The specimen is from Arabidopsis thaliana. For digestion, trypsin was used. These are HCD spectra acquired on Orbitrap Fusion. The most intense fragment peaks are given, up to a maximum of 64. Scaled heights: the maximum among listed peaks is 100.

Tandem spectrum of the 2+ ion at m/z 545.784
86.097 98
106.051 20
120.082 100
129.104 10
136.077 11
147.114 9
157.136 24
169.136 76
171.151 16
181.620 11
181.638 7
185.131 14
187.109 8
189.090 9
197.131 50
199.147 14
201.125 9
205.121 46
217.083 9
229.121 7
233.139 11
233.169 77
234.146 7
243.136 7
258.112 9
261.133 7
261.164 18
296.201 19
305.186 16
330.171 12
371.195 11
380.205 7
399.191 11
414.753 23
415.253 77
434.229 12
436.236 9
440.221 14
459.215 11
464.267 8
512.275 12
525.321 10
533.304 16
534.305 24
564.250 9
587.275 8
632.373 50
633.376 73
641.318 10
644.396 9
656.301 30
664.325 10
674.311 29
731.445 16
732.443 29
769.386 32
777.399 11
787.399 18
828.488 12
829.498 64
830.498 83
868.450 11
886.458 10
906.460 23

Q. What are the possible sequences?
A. TDIEQSIVVS 0.99

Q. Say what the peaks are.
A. imm. L/I 86.097, y1 106.051, y2-H2O 187.109, a2 189.090, y2 205.121, b2 217.083, b3 330.171, int(IEQ) 371.195, b4 459.215, b5 587.275, y6 632.373, b6-H2O 656.301, b6 674.311, b7-H2O 769.386, b7 787.399, b8-H2O 868.450, b8 886.458

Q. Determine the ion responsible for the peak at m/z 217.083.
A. Peak m/z 217.083 -> b2: the first 2 residues (TD), charge 1+.

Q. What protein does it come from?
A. T-complex protein 1 subunit delta (CCT4, Q9LV21), residues 256 to 265 (not unique: other genes encoding it, 1).

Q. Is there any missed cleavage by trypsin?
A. Zero.

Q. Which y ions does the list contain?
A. y1, y2 and y6.